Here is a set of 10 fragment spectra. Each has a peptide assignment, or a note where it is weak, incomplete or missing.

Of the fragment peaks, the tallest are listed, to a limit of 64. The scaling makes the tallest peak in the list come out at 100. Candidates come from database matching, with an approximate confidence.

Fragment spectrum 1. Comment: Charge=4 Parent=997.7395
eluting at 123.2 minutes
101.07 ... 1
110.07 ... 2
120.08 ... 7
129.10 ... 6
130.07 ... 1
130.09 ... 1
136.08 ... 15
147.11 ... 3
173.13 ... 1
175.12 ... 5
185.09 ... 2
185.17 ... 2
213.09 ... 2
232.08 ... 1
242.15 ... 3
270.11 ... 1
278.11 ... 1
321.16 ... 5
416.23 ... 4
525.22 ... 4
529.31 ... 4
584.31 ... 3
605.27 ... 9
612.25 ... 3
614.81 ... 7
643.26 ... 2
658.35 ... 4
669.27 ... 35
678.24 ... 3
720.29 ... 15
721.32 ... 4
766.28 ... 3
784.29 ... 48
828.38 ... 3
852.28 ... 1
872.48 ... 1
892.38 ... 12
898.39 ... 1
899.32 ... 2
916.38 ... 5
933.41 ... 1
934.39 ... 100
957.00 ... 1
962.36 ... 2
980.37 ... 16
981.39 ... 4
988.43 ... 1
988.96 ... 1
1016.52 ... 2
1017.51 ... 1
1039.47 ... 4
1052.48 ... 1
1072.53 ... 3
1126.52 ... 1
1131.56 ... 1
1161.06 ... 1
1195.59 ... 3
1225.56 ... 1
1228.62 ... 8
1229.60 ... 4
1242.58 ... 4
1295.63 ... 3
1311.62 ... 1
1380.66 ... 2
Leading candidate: AC[Carbamidomethyl]YLSIN[Deamidated]PQKDETLETEKAQYYLPDGSTIEIGPSR (0.35) / AC[Carbamidomethyl]YLSINPQ[Deamidated]KDETLETEKAQYYLPDGSTIEIGPSR (0.25) / AC[Carbamidomethyl]YLSINPQKDETLETEKAQ[Deamidated]YYLPDGSTIEIGPSR (0.20) / AC[Carbamidomethyl]YLSINPQKDETLETEKAQYYLPDGSTIEIGPSR picked at isotope +1 (0.10)
Source protein: Alpha-centractin (ACTR1A, P61163)
Matched peaks, taking the likeliest candidate:
101.07 imm. Q
136.08 imm. Y
175.12 y1
232.08 b2
416.23 y4
529.31 y5
614.81 y12²⁺
658.35 y6
872.48 y8
1016.52 y10
1039.47 b27³⁺
1131.56 y11
1161.06 b20²⁺
1228.62 y12
1242.58 b21²⁺
1380.66 b23²⁺

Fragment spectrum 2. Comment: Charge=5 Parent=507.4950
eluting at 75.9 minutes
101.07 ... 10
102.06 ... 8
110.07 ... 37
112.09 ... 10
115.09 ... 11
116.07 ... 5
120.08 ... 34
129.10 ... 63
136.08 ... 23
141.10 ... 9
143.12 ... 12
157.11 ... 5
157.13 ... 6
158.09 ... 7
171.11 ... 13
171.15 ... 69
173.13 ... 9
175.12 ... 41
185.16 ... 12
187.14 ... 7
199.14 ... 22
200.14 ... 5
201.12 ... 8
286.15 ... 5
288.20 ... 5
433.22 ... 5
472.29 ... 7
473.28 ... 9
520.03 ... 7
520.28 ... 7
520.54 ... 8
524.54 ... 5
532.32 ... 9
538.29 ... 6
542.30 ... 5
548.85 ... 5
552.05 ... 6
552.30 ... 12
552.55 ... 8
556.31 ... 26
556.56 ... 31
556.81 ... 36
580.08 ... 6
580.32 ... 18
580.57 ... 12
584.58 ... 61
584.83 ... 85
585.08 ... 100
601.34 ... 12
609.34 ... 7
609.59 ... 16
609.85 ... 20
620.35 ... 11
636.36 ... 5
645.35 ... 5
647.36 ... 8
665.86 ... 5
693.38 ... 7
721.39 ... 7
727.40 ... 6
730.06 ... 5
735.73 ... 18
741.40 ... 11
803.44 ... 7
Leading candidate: VVLGAHNLSRREPTRQVFAVQR (0.90)
Elemental formula: C110H185N39O30
Monoisotopic mass: 2532.4150 Da
Source protein: Neutrophil elastase (ELANE, P08246)
Residues whose order the peaks leave open: G4-R11, P13-V17, A19-Q21
Matched peaks:
101.07 imm. Q
102.06 imm. E
110.07 imm. H
112.09 imm. R-NH3
120.08 imm. F
157.11 y1-H2O
158.09 y1-NH3
171.15 a2
175.12 y1
199.14 b2
286.15 y2-NH3
473.28 y4
601.34 y10²⁺
620.35 y5
665.86 y11²⁺
741.40 y19³⁺

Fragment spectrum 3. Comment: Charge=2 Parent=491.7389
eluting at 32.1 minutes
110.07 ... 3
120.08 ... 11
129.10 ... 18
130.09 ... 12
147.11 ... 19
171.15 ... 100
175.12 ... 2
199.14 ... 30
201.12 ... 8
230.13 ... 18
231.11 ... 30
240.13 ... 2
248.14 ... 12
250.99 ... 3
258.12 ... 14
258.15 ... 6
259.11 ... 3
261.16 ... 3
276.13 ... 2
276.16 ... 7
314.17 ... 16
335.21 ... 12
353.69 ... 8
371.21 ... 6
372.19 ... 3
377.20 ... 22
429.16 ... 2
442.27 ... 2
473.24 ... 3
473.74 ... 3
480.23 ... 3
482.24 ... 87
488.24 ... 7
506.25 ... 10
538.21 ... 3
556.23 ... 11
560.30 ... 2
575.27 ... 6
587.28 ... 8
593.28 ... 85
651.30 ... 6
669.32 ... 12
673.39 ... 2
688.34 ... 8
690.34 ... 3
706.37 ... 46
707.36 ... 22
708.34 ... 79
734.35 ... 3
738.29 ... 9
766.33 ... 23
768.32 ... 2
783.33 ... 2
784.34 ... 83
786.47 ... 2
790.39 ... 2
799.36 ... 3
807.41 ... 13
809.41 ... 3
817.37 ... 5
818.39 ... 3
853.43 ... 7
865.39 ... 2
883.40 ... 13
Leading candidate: QFLSETEK picked at isotope +1 (0.90)
Elemental formula: C43H68N10O16
Monoisotopic mass: 980.4815 Da
Source protein: Ubiquitin carboxyl-terminal hydrolase isozyme L1 (UCHL1, P09936)
Residues whose order the peaks leave open: none
Matched peaks:
120.08 imm. F
129.10 y1-H2O
130.09 y1-NH3
147.11 y1
201.12 internal LS
248.14 a2
258.12 b2-H2O
258.15 y2-H2O
259.11 b2-NH3
261.16 internal FL
276.13 b2
276.16 y2
353.69 y6²⁺
371.21 b3-H2O
372.19 b3-NH3
377.20 y3
482.24 p-H2O²⁺
488.24 y4-H2O
506.25 y4
575.27 y5-H2O
587.28 b5-H2O
593.28 y5
706.37 y6
817.37 b7-H2O
853.43 y7

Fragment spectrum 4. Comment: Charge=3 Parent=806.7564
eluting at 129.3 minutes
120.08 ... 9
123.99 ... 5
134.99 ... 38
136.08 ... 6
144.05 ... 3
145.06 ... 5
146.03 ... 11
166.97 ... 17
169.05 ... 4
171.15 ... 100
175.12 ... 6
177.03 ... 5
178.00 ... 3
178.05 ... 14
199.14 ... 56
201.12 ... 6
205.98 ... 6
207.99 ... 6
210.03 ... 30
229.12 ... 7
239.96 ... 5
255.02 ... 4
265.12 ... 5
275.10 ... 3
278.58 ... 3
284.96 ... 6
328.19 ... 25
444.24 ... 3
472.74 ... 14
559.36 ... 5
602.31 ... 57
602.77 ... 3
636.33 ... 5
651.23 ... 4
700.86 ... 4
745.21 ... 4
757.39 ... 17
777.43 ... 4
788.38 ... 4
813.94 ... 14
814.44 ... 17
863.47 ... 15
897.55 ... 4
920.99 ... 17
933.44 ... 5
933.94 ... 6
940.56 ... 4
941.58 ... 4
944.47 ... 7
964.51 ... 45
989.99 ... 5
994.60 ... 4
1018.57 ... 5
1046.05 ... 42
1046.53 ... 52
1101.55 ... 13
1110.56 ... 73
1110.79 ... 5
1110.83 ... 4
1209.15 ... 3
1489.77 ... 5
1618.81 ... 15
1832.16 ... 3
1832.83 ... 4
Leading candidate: VVEYSDVILEVLDARDPLGC[Carbamidomethyl]R (0.99)
Elemental formula: C105H172N28O35S
Monoisotopic mass: 2417.2261 Da
Source protein: Guanine nucleotide-binding protein-like 3-like protein (GNL3L, Q9NVN8)
Residues whose order the peaks leave open: L9-E10, V11-D13, A14-D16, P17-C20
Matched peaks:
136.08 imm. Y
171.15 a2
175.12 y1
199.14 b2
201.12 internal VE-CO
229.12 internal VE
328.19 b3
472.74 y8²⁺
602.31 y5
636.33 y11²⁺
757.39 y13²⁺
813.94 y14²⁺
814.44 y14²⁺+i
863.47 y15²⁺
920.99 y16²⁺
944.47 y8
964.51 y17²⁺
1046.05 y18²⁺
1101.55 y19-H2O²⁺
1110.56 y19²⁺

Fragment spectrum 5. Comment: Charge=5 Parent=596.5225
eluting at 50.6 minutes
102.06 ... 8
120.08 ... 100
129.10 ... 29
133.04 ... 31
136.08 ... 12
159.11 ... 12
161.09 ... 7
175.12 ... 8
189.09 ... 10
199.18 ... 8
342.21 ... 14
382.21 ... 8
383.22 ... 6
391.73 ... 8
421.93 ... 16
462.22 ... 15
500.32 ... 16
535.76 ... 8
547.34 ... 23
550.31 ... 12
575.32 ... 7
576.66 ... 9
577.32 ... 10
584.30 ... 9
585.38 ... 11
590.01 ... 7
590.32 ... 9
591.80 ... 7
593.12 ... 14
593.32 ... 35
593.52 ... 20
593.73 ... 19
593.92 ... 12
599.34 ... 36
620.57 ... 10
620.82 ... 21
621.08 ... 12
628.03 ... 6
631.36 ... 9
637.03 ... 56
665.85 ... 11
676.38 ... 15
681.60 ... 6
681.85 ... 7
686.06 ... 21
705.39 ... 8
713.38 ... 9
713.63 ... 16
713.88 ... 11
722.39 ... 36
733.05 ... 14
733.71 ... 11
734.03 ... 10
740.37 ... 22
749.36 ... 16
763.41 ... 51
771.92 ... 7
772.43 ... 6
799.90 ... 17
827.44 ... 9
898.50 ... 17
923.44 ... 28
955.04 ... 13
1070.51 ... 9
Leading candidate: KKKDPNAPKRPPSGFFLFC[Carbamidomethyl]SEFRPK (0.90)
Elemental formula: C138H212N38O34S
Monoisotopic mass: 2977.5749 Da
Source protein: High mobility group protein B3 (HMGB3, O15347)
Residues whose order the peaks leave open: K3-D4, P5-A7, P8-F15, F22-K25
Matched peaks:
102.06 imm. E
120.08 imm. F
129.10 b2²⁺
133.04 imm. C(cam)
382.21 y6²⁺
383.22 b7-NH3²⁺
391.73 b7²⁺
462.22 y7²⁺
500.32 b4
535.76 y8²⁺
547.34 y4
550.31 b15³⁺
593.12 p-NH3⁵⁺
593.32 p-NH3⁵⁺+i
593.52 p-NH3⁵⁺+2i
599.34 b16³⁺
637.03 b17³⁺
676.38 y5
686.06 b18³⁺
733.05 y18³⁺
763.41 y6
898.50 b16²⁺
923.44 y7
955.04 b17²⁺
1070.51 y8

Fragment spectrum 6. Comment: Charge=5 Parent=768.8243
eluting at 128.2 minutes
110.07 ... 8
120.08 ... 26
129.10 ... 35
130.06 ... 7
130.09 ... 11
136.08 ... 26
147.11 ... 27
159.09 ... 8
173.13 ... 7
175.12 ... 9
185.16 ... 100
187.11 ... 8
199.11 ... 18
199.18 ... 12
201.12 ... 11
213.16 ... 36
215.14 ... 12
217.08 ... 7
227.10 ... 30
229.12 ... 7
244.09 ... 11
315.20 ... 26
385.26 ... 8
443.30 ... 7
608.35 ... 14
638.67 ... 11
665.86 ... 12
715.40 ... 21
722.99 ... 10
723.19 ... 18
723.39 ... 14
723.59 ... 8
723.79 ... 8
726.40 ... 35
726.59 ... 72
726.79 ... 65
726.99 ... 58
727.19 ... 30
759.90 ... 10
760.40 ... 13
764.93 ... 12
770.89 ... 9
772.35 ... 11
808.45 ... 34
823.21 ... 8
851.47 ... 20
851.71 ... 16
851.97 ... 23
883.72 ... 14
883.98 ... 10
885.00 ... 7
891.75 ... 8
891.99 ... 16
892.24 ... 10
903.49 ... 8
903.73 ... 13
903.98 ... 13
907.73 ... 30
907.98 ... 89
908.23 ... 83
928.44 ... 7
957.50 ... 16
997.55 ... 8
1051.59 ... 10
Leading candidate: VIPELNGKLTGM[Oxidation]AFRVPTANVSVVDLTC[Carbamidomethyl]RLEKPAK (0.90)
Elemental formula: C169H287N47O50S2
Monoisotopic mass: 3839.0801 Da
Source protein: Glyceraldehyde-3-phosphate dehydrogenase (GAPDH, P04406)
Residues whose order the peaks leave open: V1-I2, P3-V21, L26-E31, P33-A34
Matched peaks:
120.08 imm. F
129.10 y1-H2O
130.09 y1-NH3
147.11 y1
185.16 a2
201.12 y2-NH3
213.16 b2
315.20 y3
443.30 y4
608.35 y10²⁺
665.86 y11²⁺
715.40 y12²⁺
726.40 y33⁵⁺
764.93 y13²⁺
808.45 y14²⁺
997.55 b19-H2O²⁺

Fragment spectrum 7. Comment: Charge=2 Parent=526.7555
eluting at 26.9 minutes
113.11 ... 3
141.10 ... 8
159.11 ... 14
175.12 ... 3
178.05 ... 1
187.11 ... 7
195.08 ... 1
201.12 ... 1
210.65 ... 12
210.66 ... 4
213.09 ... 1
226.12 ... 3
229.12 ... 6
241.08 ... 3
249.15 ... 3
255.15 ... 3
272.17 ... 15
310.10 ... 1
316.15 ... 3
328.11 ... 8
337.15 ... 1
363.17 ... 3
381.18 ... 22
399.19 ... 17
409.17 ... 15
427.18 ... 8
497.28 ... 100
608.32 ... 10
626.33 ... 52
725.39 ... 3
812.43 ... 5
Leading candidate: [Gln->pyro-Glu]-QESVEPQPR (0.99)
Elemental formula: C44H69N13O17
Monoisotopic mass: 1051.4934 Da
Source protein: Zinc finger and SCAN domain-containing protein 29 (ZSCAN29, Q8IWY8)
Residues whose order the peaks leave open: Q1-E2, P6-Q7
Matched peaks:
159.11 internal SV-CO
175.12 y1
187.11 internal SV
201.12 internal VE-CO
213.09 a2
226.12 internal PQ
229.12 internal VE
241.08 b2
249.15 y4²⁺
255.15 y2-NH3
272.17 y2
310.10 b3-H2O
316.15 internal ESV
328.11 b3
399.19 a4
409.17 b4-H2O
427.18 b4
497.28 y4
608.32 y5-H2O
626.33 y5
725.39 y6
812.43 y7

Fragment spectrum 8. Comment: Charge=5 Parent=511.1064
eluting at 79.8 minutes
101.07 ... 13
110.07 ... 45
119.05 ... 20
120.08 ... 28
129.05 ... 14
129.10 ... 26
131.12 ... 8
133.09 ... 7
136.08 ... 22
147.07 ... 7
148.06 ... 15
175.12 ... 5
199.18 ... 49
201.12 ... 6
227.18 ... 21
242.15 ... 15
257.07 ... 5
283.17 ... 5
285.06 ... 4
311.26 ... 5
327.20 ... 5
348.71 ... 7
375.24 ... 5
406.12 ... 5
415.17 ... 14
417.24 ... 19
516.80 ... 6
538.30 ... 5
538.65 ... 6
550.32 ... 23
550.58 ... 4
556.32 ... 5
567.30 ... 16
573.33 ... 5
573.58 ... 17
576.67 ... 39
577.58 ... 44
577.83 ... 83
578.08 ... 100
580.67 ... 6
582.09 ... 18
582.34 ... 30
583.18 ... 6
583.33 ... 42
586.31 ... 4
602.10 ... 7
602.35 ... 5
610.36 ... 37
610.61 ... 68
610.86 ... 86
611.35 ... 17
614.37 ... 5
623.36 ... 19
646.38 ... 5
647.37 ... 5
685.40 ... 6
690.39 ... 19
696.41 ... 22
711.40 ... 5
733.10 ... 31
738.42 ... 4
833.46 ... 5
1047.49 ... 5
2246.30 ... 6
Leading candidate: ILQKNNLNLLRDLAVHIAHSLR (0.90)
Elemental formula: C113H195N37O30
Monoisotopic mass: 2550.4871 Da
Source protein: Alanyl-tRNA editing protein Aarsd1 (AARSD1, Q9BTE6)
Residues whose order the peaks leave open: N8-V15, A18-H19, S20-L21
Matched peaks:
101.07 imm. Q
110.07 imm. H
175.12 y1
199.18 a2
227.18 b2
348.71 y6²⁺
375.24 y3
417.24 y7²⁺
550.32 y10-NH3²⁺
576.67 y15³⁺
583.33 y5
614.37 y16³⁺
685.40 y12-H2O²⁺
690.39 y18³⁺
696.41 y6
733.10 y19³⁺
2246.30 b20-H2O

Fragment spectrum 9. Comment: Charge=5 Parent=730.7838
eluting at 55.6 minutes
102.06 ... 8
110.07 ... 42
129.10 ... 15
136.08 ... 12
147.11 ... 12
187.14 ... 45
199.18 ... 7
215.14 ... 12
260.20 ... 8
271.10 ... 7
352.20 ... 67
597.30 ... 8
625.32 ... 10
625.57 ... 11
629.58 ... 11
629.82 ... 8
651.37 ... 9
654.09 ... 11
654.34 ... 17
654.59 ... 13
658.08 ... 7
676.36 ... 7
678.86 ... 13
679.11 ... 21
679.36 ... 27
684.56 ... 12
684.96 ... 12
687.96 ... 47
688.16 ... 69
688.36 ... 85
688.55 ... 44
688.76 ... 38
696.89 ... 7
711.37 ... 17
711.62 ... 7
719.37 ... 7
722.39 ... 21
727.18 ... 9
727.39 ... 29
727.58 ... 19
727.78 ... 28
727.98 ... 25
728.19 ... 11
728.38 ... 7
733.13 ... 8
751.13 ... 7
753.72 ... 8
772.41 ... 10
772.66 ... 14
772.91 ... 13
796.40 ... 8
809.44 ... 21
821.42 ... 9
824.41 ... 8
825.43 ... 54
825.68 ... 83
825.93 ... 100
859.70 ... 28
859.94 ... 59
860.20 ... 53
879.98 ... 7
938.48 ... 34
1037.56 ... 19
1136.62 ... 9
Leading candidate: TLHPDLGTDKDKEQWKEVHKQVVESAYEVIK (0.90)
Elemental formula: C163H257N43O52
Monoisotopic mass: 3648.8788 Da
Source protein: L-lactate dehydrogenase A chain (LDHA, P00338)
Residues whose order the peaks leave open: T1-L2, P4-H19, K20-Q21, S25-A26, Y27-V29
Matched peaks:
102.06 imm. E
110.07 imm. H
129.10 y1-H2O
136.08 imm. Y
147.11 y1
187.14 a2
215.14 b2
260.20 y2
352.20 b3
651.37 y5
687.96 y29⁵⁺
688.16 y29⁵⁺+i
688.36 y29⁵⁺+2i
688.55 y29⁵⁺+3i
696.89 y12²⁺
727.18 p-H2O⁵⁺
727.39 p-NH3⁵⁺
727.58 p-NH3⁵⁺+i
727.78 p-NH3⁵⁺+2i
727.98 p-NH3⁵⁺+3i
809.44 y7
938.48 y8
1037.56 y9
1136.62 y10

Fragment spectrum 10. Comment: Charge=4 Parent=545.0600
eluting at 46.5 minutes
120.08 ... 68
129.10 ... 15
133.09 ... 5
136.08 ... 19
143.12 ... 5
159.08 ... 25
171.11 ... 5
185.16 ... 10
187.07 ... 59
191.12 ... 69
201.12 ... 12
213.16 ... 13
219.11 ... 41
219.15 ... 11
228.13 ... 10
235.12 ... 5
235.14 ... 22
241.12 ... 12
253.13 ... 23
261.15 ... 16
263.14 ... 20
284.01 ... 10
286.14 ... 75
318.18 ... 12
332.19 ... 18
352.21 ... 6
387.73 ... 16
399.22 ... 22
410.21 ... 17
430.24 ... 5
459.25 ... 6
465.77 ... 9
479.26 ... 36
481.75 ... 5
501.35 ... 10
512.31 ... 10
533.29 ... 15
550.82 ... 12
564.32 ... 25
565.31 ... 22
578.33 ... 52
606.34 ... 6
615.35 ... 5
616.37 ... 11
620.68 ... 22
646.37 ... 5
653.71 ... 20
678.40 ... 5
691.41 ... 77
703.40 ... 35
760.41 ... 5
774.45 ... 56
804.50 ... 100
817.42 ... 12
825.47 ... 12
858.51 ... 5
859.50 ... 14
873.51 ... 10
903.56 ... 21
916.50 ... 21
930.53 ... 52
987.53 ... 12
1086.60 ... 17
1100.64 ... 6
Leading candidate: AFVAARSFVQGLGVASDVVRK (0.99)
Elemental formula: C98H161N29O27
Monoisotopic mass: 2176.2117 Da
Source protein: Glypican-1 (GPC1, P35052)
Residues whose order the peaks leave open: A1-F2, A4-Q10, G11-L12, V18-K21
Matched peaks:
120.08 imm. F
129.10 y1-H2O
191.12 a2
219.11 b2
228.13 internal GLG
235.14 y6³⁺
318.18 b3
352.21 y6²⁺
387.73 y7²⁺
465.77 y9²⁺
501.35 y4
550.82 y11²⁺
606.34 y12-NH3²⁺
616.37 y5
620.68 y18³⁺
653.71 y19³⁺
703.40 y6
774.45 y7
873.51 y8
930.53 y9
1100.64 y11

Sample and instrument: Organism of origin: Homo sapiens. Digested with trypsin. Peptide fragmentation: HCD.